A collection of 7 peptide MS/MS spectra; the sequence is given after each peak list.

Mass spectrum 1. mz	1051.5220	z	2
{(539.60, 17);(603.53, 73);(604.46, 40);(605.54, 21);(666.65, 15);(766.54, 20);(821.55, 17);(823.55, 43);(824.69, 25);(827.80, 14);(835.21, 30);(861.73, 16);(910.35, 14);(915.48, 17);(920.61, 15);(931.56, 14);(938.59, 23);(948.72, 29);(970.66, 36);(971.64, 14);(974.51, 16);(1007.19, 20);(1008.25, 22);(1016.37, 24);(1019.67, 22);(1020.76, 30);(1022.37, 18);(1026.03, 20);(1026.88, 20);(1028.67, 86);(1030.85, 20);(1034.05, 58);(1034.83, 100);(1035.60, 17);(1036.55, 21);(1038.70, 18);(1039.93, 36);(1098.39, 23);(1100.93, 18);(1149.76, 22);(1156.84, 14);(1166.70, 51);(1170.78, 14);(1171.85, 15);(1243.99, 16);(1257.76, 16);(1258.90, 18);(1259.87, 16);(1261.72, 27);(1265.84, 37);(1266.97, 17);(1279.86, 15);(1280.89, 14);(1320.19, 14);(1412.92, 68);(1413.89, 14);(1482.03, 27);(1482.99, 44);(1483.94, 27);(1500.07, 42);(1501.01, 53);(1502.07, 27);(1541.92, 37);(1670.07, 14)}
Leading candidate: SIESVEEASSLFGYPLM[Oxidation]VK, probability 90%
Explained intensity: 22%; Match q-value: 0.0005; From protein: phosphoribosylaminoimidazole carboxylase (SELMODRAFT_121407, D8SNZ6); Taxon: Selaginella moellendorffii; Measured neutral mass: 2101.029 Da
Fragment matches:
603.53 → y5+
823.55 → y7+
1500.07 → b14+
970.66 → y8+
1261.72 → b12-H2O+
824.69 → y7+ isotope
1008.25 → y18++
1019.67 → b10+
766.54 → y6+
1257.76 → y11+
1279.86 → b12+
1280.89 → b12+ isotope
1170.78 → y10+
971.64 → y8+ isotope

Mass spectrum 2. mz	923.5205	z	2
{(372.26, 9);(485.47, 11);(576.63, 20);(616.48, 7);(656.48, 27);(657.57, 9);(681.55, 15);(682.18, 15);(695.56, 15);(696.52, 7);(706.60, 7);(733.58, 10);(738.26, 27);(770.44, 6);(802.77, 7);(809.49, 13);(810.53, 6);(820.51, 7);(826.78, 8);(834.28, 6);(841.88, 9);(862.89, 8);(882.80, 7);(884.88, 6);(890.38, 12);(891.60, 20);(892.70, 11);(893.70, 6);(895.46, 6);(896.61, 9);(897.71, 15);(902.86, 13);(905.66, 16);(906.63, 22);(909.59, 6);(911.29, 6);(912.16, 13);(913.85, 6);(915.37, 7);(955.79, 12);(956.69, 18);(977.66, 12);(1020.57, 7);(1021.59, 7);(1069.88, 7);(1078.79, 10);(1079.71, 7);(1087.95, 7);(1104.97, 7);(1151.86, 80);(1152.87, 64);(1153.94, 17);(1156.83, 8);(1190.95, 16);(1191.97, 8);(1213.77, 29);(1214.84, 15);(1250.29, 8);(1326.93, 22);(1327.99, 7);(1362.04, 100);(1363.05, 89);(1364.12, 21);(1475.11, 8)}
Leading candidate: ELEIPIPVEGLPQLGNK, probability 90%
Explained intensity: 56%; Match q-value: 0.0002; From protein: Uncharacterized protein (SELMODRAFT_446268, D8SPZ7); Taxon: Selaginella moellendorffii; Measured neutral mass: 1845.026 Da
Fragment matches:
1362.04 → y13+
1363.05 → y13+ isotope
1151.86 → y11+
1152.87 → y11+ isotope
738.26 → y14++
656.48 → y6+
891.60 → b8+
576.63 → y11++
1190.95 → b11+
681.55 → y13++
695.56 → b6+
955.79 → y9+
485.47 → b4+
892.70 → b8+ isotope
372.26 → b3+
657.57 → y6+ isotope
1191.97 → b11+ isotope
826.78 → y8+
1475.11 → y14+
802.77 → y15++
696.52 → b6+ isotope
1020.57 → b9+

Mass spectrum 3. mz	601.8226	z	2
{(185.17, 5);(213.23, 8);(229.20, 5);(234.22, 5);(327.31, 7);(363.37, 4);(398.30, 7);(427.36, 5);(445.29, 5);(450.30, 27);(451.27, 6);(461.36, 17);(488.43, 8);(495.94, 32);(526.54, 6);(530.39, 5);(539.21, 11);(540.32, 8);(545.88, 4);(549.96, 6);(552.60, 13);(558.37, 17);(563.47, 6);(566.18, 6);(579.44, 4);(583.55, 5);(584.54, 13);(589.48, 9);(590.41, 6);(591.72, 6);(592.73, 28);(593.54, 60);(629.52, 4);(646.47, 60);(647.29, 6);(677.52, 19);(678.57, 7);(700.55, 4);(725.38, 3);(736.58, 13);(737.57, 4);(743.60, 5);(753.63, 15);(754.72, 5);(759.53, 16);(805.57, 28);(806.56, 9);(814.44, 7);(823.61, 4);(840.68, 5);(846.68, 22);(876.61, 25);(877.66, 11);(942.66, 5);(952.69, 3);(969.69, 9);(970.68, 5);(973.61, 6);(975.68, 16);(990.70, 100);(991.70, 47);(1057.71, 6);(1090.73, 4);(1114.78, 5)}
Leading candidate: VINAQNISESK, probability 99%
Explained intensity: 56%; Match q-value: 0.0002; Measured neutral mass: 1201.631 Da
Fragment matches:
990.70 → y9+
991.70 → y9+ isotope
495.94 → y9++
805.57 → y7+
592.73 → precursor-H2O++
450.30 → y4+
876.61 → y8+
677.52 → y6+
753.63 → b7+
736.58 → b7-NH3+
552.60 → y10++
877.66 → y8+ isotope
806.56 → y7+ isotope
969.69 → b9+
213.23 → b2+
398.30 → b4+
327.31 → b3+
678.57 → y6+ isotope
451.27 → y4+ isotope
973.61 → y9-NH3+
526.54 → b5+
563.47 → y5+
754.72 → b7+ isotope
840.68 → b8+
970.68 → b9+ isotope
234.22 → y2+
363.37 → y3+
823.61 → b8-NH3+
737.57 → b7-NH3+ isotope
952.69 → b9-NH3+

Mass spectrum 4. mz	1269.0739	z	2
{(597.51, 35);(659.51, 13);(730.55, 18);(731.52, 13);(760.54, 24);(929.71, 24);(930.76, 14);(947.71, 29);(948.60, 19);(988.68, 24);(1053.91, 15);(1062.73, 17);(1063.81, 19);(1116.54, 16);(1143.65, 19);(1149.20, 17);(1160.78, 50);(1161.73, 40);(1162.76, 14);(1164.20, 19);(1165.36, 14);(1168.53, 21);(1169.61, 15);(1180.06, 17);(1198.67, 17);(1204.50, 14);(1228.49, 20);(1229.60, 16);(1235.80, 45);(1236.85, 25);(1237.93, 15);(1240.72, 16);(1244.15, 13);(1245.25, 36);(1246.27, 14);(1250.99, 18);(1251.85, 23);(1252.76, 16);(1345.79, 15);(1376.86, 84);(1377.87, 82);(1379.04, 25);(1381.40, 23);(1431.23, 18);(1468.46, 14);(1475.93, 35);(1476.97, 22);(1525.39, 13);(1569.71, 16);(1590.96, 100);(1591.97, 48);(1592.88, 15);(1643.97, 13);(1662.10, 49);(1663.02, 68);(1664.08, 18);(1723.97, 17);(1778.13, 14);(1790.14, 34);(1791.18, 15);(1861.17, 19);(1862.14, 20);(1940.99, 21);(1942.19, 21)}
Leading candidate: SIFEEAAQADVTDGDDLYTWYK, probability 99%
Explained intensity: 47%; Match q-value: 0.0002; From protein: 26S proteasome regulatory subunit 6B homolog (SELMODRAFT_163630, D8QPT3); Taxon: Selaginella moellendorffii; Measured neutral mass: 2536.133 Da
Fragment matches:
1590.96 → y13+
1376.86 → y11+
1160.78 → y9+
1662.10 → y14+
1591.97 → y13+ isotope
597.51 → y4+
1475.93 → y12+
1790.14 → y15+
947.71 → b9+
929.71 → b9-H2O+
760.54 → y5+
988.68 → y7+
1476.97 → y12+ isotope
1940.99 → b18+
1862.14 → y16+ isotope
948.60 → b9+ isotope
1143.65 → y9-NH3+ or b11-H2O+
1861.17 → y16+
730.55 → b7-H2O+
1062.73 → b10+
1791.18 → y15+ isotope
1778.13 → b17+
930.76 → b9-H2O+ isotope
1643.97 → y14-H2O+
659.51 → b6-H2O+

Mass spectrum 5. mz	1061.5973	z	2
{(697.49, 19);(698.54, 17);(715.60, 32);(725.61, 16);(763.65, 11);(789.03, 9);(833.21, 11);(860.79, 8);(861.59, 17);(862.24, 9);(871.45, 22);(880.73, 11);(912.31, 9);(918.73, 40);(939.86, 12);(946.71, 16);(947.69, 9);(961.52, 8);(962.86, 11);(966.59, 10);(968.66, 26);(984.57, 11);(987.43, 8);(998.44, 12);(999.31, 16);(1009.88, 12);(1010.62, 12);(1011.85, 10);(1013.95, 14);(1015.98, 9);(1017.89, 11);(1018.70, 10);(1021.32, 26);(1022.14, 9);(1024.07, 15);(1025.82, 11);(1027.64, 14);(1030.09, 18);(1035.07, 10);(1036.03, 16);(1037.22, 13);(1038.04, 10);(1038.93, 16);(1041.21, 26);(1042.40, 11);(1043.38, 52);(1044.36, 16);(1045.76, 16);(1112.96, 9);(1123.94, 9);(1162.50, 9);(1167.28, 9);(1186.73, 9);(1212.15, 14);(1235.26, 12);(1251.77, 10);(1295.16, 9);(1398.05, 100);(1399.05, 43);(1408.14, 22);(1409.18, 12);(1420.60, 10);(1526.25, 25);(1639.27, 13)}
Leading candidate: EVVGVIQPGSSIQLPLASTAR, probability 90%
Explained intensity: 25%; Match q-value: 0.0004; Measured neutral mass: 2121.180 Da
Fragment matches:
1398.05 → y14+
1399.05 → y14+ isotope
715.60 → y7+
1408.14 → b14+
725.61 → b7+
1639.27 → y16+
1409.18 → b14+ isotope
1025.82 → a11+
763.65 → y15++

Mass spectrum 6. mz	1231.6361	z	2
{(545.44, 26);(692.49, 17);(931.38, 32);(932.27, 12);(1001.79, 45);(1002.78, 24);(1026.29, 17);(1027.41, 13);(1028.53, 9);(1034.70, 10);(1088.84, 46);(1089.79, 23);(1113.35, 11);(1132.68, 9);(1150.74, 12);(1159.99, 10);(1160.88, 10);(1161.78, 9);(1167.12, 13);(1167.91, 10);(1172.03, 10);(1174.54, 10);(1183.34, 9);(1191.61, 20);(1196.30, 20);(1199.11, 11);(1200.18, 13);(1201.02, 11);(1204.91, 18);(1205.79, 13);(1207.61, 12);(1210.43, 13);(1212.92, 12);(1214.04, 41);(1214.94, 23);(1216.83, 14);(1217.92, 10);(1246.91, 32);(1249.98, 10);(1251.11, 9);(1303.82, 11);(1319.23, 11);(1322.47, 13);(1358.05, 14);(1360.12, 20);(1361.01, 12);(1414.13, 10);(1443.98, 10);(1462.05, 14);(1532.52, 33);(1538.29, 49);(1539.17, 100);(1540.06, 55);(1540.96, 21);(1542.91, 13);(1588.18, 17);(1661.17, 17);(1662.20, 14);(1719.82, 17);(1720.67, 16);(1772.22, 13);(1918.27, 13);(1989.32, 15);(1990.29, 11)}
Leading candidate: YLQLDDQNILSASPVIFAPDSR, probability 90%
Explained intensity: 30%; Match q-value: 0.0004; From protein: Peroxin/Ferlin domain-containing protein (SELMODRAFT_447723, D8T1T1); Taxon: Selaginella moellendorffii; Measured neutral mass: 2461.258 Da
Fragment matches:
1088.84 → y10+
1001.79 → y9+
1246.91 → y12+
545.44 → y5+
1002.78 → y9+ isotope
1089.79 → y10+ isotope
1360.12 → y13+
692.49 → y6+
1989.32 → b18+
1216.83 → b10+
1462.05 → b13+
1918.27 → b17+
1361.01 → y13+ isotope
1990.29 → b18+ isotope
1303.82 → b11+
1217.92 → b10+ isotope
1159.99 → y11+
1443.98 → b13-H2O+

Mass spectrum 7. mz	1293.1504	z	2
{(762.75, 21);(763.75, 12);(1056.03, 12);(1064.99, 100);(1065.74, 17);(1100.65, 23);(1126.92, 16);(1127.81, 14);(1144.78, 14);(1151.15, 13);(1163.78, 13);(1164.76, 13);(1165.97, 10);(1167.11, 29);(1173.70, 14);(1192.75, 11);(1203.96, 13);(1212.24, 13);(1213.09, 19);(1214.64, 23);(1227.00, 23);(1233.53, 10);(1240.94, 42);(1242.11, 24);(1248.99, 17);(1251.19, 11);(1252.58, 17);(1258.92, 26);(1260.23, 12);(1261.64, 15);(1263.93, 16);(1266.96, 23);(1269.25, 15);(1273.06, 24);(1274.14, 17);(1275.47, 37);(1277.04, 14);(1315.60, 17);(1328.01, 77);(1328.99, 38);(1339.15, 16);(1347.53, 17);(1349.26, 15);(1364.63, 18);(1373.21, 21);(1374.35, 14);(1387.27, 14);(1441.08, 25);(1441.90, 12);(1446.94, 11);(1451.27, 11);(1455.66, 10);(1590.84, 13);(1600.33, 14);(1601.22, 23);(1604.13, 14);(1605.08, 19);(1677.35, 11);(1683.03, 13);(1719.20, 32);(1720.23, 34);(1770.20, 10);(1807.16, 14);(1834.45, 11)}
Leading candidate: GDLTAPQALDYISNSNYFLIDVR, probability 90%
Explained intensity: 38%; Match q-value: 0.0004; Measured neutral mass: 2584.286 Da
Fragment matches:
1064.99 → y18++
1328.01 → y11+
1240.94 → y10+
1328.99 → y11+ isotope
1720.23 → y14+ isotope
1719.20 → y14+
1258.92 → b12+
1441.08 → y12+
1242.11 → y10+ isotope
762.75 → y6+
1126.92 → y9+
1604.13 → y13+
1807.16 → b17-NH3+
1441.90 → y12+ isotope
763.75 → y6+ isotope

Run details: The material is from Selaginella moellendorffii. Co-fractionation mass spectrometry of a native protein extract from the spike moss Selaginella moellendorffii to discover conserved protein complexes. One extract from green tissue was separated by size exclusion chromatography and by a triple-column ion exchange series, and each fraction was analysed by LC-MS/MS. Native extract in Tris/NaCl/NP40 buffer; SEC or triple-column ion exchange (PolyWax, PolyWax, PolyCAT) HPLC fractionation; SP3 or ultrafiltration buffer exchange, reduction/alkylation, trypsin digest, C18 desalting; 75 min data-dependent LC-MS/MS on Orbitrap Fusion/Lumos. Digestion of the proteins employed trypsin. Instrument of acquisition: Orbitrap Fusion Lumos. Low-resolution MS/MS; allow 0.5 m/z on fragment masses.